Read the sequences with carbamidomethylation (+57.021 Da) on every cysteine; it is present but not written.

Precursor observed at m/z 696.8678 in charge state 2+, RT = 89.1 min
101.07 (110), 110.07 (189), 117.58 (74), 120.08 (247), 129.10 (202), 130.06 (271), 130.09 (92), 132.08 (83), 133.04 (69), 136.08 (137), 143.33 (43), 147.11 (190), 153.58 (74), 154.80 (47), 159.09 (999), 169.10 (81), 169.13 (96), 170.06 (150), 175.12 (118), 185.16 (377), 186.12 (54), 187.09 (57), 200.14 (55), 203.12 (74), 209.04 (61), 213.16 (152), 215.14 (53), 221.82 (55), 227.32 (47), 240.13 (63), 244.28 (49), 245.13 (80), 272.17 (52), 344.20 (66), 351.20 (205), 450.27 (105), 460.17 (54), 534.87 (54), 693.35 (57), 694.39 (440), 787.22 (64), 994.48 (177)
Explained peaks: [(147.11, "y1 +K"), (351.20, "y3 +GF"), (450.27, "y4 +V"), (694.39, "y6 +PF"), (994.48, "y9 +GQD"), (213.16, "b2 +VL"), (129.10, "y1-H2O"), (130.09, "y1-NH3"), (185.16, "a2"), (245.13, "internal-PF"), (344.20, "internal-PFV"), (101.07, "imm. Q"), (120.08, "imm. F"), (159.09, "imm. W")]
Sequence: VLWGQDPFVGFK (confidence 99%)
Molecular formula: C69H97N15O16
Precursor mass error: -2.0 ppm
Intensity explained: 60%
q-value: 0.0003
Species: Nitrospira moscoviensis
Measured neutral mass: 1391.721 Da

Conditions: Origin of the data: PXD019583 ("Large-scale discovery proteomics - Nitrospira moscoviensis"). Taxonomy: Nitrospira moscoviensis. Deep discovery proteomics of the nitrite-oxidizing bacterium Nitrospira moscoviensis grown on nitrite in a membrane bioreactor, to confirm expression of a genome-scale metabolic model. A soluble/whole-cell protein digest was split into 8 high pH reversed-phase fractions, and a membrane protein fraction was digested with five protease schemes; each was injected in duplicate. The digestion used trypsin. The instrument in this experiment was Q Exactive.